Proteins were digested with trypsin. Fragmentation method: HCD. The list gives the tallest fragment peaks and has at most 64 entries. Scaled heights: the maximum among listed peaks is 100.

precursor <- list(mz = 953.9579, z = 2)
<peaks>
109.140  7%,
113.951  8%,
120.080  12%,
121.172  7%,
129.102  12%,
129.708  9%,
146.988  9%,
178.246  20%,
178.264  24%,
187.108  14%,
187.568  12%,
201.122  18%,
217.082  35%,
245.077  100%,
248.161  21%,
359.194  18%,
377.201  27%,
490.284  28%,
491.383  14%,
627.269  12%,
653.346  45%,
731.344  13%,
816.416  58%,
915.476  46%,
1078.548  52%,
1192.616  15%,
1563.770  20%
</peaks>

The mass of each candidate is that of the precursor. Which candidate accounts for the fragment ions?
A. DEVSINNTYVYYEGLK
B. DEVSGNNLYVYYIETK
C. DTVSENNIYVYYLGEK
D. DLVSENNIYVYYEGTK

The answer is B.

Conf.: very high, 99%
Annotation: 245.08 is b2, 816.42 is y6, 1078.55 is y8, 915.48 is y7, 653.35 is y5, 217.08 is a2, 490.28 is y4, 377.20 is y3, 248.16 is y2, 1563.77 is y13, 359.19 is y3-H2O, 187.11 is int VS, 129.10 is y1-H2O